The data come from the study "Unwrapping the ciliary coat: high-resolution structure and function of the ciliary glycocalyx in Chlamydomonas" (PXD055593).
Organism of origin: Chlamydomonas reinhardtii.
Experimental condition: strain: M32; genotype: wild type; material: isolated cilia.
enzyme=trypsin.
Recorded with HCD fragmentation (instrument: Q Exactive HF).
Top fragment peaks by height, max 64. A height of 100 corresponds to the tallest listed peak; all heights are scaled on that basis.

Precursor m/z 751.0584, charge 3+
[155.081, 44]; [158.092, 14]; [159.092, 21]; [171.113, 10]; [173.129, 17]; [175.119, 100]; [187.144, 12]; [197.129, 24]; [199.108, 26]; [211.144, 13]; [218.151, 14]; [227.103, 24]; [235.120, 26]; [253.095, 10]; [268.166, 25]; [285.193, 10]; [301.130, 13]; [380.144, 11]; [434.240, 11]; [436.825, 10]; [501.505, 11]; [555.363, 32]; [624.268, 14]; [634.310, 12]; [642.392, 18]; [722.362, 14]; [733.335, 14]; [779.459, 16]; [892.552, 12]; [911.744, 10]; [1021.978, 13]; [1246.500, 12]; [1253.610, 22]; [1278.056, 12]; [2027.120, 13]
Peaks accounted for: 175.119 is y1 +R | 555.363 is y5 | 642.392 is y6 +S | 779.459 is y7 +H | 892.552 is y8 +L | 155.081 is b2 +PG | 268.166 is b3 +I | 158.092 is y1-NH3
Ranking:
* PGIQPHDEAEDGILHSPAVLR, 90%
Formula: C98H155N29O32
Precursor mass error: +6.2 ppm
Intensity explained: 40%
Source protein: EF-hand domain-containing protein (CHLRE_14g618750v5, A0A2K3CXT1)
Location: 828-848